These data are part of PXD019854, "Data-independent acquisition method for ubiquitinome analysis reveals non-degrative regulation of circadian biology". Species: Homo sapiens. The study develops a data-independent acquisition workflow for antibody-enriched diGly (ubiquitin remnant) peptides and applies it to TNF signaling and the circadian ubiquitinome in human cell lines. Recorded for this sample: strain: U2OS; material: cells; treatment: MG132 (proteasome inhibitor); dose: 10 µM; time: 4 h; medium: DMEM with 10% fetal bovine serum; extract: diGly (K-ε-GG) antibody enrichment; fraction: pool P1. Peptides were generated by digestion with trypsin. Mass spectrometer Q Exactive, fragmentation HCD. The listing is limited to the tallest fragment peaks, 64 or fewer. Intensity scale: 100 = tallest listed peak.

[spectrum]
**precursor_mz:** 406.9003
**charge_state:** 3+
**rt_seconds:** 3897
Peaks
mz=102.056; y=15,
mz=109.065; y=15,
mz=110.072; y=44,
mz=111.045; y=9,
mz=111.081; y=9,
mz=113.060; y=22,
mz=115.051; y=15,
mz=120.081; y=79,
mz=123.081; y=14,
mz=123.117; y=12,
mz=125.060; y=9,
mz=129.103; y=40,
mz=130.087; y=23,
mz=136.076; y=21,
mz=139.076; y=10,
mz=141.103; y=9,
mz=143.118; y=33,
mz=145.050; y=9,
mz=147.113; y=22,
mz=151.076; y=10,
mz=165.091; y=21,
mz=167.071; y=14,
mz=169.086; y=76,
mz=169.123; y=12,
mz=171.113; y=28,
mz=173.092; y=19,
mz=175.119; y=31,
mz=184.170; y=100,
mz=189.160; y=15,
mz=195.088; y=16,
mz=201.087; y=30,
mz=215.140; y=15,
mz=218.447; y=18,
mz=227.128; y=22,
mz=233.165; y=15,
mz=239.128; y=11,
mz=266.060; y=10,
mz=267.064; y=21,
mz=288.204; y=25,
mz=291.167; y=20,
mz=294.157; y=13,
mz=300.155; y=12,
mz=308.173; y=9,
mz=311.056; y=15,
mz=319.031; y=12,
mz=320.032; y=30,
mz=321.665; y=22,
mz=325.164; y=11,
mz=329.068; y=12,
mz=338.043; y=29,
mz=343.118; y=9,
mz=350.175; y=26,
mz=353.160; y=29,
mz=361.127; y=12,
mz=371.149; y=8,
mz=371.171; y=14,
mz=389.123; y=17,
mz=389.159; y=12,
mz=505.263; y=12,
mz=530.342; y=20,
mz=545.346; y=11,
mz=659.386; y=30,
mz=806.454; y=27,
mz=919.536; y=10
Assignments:
175.119: y1 +R
288.204: y2 +L
530.342: y3 +K(+114.04)
659.386: y4 +E
806.454: y5 +F
919.536: y6 +L
171.113: b2 +VA
300.155: b3 +E
143.118: a2
102.056: immonium E
120.081: immonium F
Assignment: VAELFEK(+114.04)LR
How sure: 99%
Formula: C55H91N15O16; Calculated monoisotopic mass: 1217.6768 Da; Error: +1.8 ppm; Intensity explained: 23%; Cleavages seen: 7 of 8; From protein: Sorting nexin-5 (SNX5, Q9Y5X3); Position in protein: 269-277; Measured neutral mass: 1217.679 Da; Order taken from the database: V1-A2